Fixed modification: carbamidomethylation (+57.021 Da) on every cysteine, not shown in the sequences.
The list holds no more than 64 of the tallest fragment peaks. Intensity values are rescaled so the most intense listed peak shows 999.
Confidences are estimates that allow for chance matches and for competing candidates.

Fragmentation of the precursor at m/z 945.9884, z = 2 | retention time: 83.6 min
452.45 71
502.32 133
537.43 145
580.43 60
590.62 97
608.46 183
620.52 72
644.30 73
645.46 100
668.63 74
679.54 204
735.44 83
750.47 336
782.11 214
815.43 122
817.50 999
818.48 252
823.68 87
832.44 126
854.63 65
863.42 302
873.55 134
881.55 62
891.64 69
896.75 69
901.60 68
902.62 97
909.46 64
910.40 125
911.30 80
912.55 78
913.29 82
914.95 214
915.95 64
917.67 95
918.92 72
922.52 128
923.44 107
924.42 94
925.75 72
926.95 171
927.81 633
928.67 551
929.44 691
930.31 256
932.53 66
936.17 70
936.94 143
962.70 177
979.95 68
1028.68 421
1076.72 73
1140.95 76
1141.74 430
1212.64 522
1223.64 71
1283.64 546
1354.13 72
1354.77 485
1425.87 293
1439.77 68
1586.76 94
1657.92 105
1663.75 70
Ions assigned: 452.45 (y4) | 668.63 (y6 +SE) | 815.43 (y7 +F) | 929.44 (y8 +N) | 1028.68 (y9 +V) | 1141.74 (y10 +L) | 1212.64 (y11 +A) | 1283.64 (y12 +A) | 1354.77 (y13 +A) | 1425.87 (y14 +A) | 782.11 (y15 2+ +H) | 832.44 (y16 2+ +T) | 896.75 (y17 2+ +Q) | 537.43 (b5) | 608.46 (b6 +A) | 679.54 (b7 +A) | 750.47 (b8 +A) | 962.70 (b10 +LV) | 1076.72 (b11 +N) | 1223.64 (b12 +F) | 1439.77 (b14 +SE) | 1657.92 (b16 +FA) | 823.68 (y16-H2O 2+) | 580.43 (a6) | 936.94 (prec-H2O 2+) | 930.31 (y8 13C)
Suggested sequence: VQTHAAAALVNFSEFASK
Conf.: confident, 99%
Chemical formula: C85H131N23O26
Monoisotopic mass: 1889.9636 Da
Mass error: -0.7 ppm
Bond coverage: 14 of 17
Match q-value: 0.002
Stretches of unproven order: S13-E14, F15-A16, S17-K18

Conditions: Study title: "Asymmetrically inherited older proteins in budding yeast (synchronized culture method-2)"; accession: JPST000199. The origin of the sample is Saccharomyces cerevisiae. Conditions of this sample: run type: fraction series; material: mother cells; time: one synchronized cell cycle from virgin G1 cells; fraction: 15. For digestion, trypsin was used. MS/MS acquired on LTQ Orbitrap. Fragment m/z values are accurate only to about 0.5.